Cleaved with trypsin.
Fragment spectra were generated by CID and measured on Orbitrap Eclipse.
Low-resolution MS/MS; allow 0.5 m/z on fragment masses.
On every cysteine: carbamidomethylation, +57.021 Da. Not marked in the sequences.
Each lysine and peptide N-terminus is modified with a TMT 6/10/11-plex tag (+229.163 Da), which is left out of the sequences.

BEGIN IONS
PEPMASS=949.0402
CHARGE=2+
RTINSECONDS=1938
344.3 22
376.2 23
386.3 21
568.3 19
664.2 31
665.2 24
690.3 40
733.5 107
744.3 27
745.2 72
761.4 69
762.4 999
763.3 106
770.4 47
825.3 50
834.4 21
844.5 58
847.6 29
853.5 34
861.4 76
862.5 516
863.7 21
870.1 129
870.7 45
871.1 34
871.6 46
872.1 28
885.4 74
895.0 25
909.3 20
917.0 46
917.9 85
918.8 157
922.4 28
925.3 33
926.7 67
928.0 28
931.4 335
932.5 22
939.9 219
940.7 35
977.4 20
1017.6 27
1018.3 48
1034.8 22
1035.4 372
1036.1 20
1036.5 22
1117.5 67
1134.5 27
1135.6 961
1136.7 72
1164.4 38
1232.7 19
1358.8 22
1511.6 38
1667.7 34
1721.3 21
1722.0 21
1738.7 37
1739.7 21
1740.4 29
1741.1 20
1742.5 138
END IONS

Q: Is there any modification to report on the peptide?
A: The answer is no.

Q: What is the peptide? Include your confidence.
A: RFNDGTDEKK 0.98

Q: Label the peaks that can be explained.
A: y1 at 376.2 | y2 at 733.5 | y3 at 862.5 | y6 at 1135.6 | b1 at 386.3 | b4 at 762.4 | b7 at 1035.4 | b8 at 1164.4 | y3-H2O at 844.5 | y6-H2O at 1117.5 | y7-H2O at 1232.7 | b4-H2O at 744.3 | b4-NH3 at 745.2 | precursor-H2O^2+ at 939.9 | b4 13C at 763.3 | y3 13C at 863.7 | y6 13C at 1136.7

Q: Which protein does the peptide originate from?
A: ATP synthase F(1) complex subunit alpha, mitochondrial (Atp5f1a, Q03265), residues 231 to 240.

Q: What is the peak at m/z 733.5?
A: That's y2 at m/z 733.5, in other words the last 2 residues (KK), charge 1+.

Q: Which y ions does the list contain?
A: y1, y2, y3 and y6.

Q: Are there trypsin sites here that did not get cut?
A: 2 in total, after R1 and K9.